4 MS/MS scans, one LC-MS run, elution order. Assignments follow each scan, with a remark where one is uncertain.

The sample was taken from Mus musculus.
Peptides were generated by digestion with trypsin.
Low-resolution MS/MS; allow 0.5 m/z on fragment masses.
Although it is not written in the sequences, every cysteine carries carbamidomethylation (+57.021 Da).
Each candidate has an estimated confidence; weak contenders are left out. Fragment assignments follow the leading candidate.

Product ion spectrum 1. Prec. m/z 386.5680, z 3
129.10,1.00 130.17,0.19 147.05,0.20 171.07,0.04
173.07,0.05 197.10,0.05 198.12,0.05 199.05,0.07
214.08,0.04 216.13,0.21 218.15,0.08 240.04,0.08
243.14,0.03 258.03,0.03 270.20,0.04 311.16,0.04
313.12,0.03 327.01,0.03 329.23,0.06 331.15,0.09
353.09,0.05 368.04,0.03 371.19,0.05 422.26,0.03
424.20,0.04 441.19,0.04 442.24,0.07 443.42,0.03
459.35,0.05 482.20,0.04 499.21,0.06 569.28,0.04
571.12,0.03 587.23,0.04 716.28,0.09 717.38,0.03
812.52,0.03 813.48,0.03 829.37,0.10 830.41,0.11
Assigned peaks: 129.10 y1-H2O, 147.05 y1, 173.07 a2, 218.15 y2, 311.16 b3-H2O, 329.23 b3, 331.15 y3, 424.20 b4-H2O, 441.19 y4-H2O, 459.35 y4, 587.23 y5, 716.28 y6, 717.38 y6+i, 829.37 y7
Shortlist:
1. ISKLEQQLAK (high, 99%)
Protein: Coronin-1C (Coro1c, Q9WUM4); Residues: 462-471

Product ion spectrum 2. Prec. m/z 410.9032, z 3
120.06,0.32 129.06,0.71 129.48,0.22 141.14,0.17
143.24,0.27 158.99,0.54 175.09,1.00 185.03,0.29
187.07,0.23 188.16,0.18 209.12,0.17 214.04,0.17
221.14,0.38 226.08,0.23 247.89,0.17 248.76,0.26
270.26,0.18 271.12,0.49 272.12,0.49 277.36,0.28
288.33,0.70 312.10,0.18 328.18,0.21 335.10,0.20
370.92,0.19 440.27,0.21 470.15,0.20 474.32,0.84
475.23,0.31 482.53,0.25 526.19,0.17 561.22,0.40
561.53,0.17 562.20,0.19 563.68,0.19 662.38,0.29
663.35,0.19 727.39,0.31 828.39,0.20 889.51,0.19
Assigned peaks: 158.99 immonium W, 175.09 y1, 214.04 b2, 270.26 y2-H2O, 288.33 y2, 474.32 y3, 475.23 y3+i, 561.22 y4, 662.38 y5, 889.51 y8
Shortlist:
1. VNKGVATSWLR (fairly high, 95%)
Protein: NADPH--cytochrome P450 reductase (Por, P37040); Residues: 485-495

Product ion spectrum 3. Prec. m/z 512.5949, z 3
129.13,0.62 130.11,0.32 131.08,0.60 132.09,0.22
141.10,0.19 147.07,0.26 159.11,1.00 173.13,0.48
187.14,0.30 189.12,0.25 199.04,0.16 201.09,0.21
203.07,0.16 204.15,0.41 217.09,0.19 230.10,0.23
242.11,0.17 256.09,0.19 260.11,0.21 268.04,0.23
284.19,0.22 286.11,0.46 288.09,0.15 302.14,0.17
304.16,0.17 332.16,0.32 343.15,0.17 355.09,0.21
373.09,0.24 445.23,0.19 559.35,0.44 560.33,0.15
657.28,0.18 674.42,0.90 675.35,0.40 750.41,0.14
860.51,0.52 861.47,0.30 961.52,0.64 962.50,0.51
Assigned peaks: 129.13 y1-H2O, 131.08 y3^2, 147.07 y1, 204.15 y2, 260.11 a2 or y5^2, 288.09 b2, 332.16 b5^2, 445.23 b7^2 or b11^3, 961.52 y9
Shortlist:
1. MRRMSLIEEEGGK (fairly high, 85%)

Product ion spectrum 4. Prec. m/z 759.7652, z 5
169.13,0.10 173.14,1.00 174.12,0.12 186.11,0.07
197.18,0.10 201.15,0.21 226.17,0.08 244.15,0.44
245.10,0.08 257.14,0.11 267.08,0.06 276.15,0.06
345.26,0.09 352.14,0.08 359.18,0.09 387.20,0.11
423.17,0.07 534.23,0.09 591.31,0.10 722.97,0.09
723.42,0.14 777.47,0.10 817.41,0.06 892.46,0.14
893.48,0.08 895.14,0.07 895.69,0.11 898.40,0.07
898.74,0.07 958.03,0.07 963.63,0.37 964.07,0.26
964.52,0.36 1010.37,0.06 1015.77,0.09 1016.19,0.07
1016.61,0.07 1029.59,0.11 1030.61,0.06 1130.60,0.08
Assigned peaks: nothing assigned
Shortlist: no peptide assigned